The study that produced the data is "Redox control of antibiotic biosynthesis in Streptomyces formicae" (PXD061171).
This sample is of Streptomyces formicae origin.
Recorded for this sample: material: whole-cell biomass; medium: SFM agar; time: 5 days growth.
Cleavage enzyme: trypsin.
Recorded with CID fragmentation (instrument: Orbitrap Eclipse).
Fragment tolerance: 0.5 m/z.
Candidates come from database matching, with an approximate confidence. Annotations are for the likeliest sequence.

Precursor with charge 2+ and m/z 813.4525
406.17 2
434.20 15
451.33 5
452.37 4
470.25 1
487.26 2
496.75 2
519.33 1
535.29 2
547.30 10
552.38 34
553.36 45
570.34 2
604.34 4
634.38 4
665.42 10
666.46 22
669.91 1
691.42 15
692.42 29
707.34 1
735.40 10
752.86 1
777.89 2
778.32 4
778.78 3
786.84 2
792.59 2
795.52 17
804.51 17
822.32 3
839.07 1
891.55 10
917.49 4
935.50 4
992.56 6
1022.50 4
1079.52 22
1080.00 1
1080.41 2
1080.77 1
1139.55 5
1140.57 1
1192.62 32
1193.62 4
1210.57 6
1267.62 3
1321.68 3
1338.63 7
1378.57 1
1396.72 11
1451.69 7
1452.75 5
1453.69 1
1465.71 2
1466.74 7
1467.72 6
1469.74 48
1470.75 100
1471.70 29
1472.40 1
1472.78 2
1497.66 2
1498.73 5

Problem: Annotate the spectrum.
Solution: 487.26 (y5), 634.38 (y6 +F), 691.42 (y7 +G), 891.55 (y9 +SL), 1022.50 (y10 +M), 1079.52 (y11 +G), 1192.62 (y12 +L), 434.20 (b1 +(+304.21)-E), 547.30 (b2 +L), 604.34 (b3 +G), 735.40 (b4 +M), 822.32 (b5 +S), 935.50 (b6 +L), 992.56 (b7 +G), 1139.55 (b8 +F), 1210.57 (b9 +A), 1267.62 (b10 +G), 1338.63 (b11 +A), 1451.69 (b12 +L), 917.49 (b6-H2O), 1321.68 (b11-NH3), 406.17 (a1), 519.33 (a2), 1140.57 (b8 isotope), 1452.75 (b12 isotope)

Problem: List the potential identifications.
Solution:
1. (+304.21)-ELGMSLGFAGALR - very high, 99%

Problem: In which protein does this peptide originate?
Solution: O-methyltransferase (KY5_6672c, A0A291QIR9), residues 18 to 30.

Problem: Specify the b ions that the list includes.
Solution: b1, b2, b3, b4, b5, b6, b7, b8, b9, b10, b11 and b12.

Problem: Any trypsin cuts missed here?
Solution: The peptide contains none.

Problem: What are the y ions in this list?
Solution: y5, y6, y7, y9, y10, y11 and y12.